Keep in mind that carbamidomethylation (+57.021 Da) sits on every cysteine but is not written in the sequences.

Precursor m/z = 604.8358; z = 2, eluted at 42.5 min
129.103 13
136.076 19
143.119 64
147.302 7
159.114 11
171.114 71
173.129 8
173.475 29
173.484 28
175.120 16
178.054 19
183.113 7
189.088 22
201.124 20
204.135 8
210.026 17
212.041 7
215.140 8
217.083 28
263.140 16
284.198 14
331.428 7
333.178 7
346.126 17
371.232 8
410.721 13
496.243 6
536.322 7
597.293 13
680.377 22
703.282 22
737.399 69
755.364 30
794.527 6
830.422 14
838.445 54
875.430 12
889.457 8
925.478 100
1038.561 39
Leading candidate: AVLSTGGSVVYR (confidence 99%)
Modifications: none | Elemental formula: C53H89N15O17 | Protein match: Shikimate kinase (aroK-2, Q728T1) | Location: 84-95 | Residues whose order the peaks leave open: A1-V2, G7-S8, V9-Y11
Fragment annotation:
175.120,y1
536.322,y4
680.377,y6
737.399,y7
838.445,y8
925.478,y9
1038.561,y10
171.114,b2
284.198,b3
371.232,b4
410.721,y8-H2O++
143.119,a2
173.129,int LS-CO
183.113,int LS-H2O
189.088,int ST
201.124,int LS
263.140,int VY
136.076,Y immonium
Likely co-fragmented peptide: SEELEDPASVSATYEGK (3+), giving y2 204.135, b2 217.083, y3 333.178, b3 346.126, y4 496.243, y5 597.293, b6 703.282, y7 755.364

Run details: Sampled organism(s): Nitratidesulfovibrio vulgaris str. Hildenborough. Conditions of this sample: strain: Hildenborough DSM 644; material: whole cell pellet; treatment: no sulfamethoxazole; dose: 0 µM; medium: hydrogen, acetate, sulfate; time: day 31, late stationary phase; extract: tryptic digest of crude extract. The protease used was trypsin. Instrument: Orbitrap Fusion; fragmentation: HCD.